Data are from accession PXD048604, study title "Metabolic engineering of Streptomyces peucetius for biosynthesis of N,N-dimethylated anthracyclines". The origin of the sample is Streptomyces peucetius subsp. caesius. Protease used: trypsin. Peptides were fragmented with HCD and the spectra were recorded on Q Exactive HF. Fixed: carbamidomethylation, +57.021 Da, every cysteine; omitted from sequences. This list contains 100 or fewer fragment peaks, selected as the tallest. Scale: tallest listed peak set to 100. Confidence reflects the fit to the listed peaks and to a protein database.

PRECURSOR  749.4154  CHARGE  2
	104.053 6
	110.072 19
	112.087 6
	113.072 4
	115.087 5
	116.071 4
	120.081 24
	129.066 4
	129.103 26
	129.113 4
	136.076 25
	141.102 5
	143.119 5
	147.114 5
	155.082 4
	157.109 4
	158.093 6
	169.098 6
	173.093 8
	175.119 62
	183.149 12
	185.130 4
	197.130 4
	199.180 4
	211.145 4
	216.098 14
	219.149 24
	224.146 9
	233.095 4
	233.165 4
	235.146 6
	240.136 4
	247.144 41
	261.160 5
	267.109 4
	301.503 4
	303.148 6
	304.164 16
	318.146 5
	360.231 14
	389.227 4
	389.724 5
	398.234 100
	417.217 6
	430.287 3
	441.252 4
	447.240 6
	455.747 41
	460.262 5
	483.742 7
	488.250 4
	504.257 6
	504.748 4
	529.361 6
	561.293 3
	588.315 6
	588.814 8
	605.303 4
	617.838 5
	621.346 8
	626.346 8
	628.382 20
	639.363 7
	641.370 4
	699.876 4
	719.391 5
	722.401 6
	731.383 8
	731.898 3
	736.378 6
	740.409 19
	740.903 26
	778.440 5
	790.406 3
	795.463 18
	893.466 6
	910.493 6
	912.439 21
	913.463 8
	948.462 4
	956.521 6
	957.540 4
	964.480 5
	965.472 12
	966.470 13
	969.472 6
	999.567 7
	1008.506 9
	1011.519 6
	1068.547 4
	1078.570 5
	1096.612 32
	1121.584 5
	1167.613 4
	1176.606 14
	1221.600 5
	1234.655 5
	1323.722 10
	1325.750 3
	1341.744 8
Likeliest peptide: VFLLDDHEVVRR (0.99)
Mods: none; Calculated monoisotopic mass: 1496.8100 Da; Explained intensity: 53%; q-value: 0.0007; Observed mass: 1496.816 Da; Peptide ends: one end was not made by the enzyme; Stretches of unproven order: L4-D5, H7-E8
Fragment matches:
110.072,Imm-H
112.087,Imm-R-NH3
120.081,Imm-F
129.113,Imm-R
157.109,y1-H2O
158.093,y1-NH3
175.119,y1
219.149,a2
233.165,int. FL-CO
247.144,b2
261.160,int. FL
267.109,int. HE
360.231,b3
389.227,y6-H2O++
389.724,y6-NH3++
398.234,y6++
430.287,y3
447.240,y7-NH3++
455.747,y7++
504.257,y8-H2O++
504.748,y8-NH3++
529.361,y4
561.293,y9-NH3++
617.838,y10-NH3++
626.346,y10++
641.370,y5-NH3
699.876,y11++
740.409,parent-H2O++
740.903,parent-NH3++
778.440,y6-NH3
795.463,y6
893.466,y7-NH3
910.493,y7
969.472,b8
1068.547,b9
1121.584,y9-NH3
1167.613,b10
1234.655,y10-NH3
1323.722,b11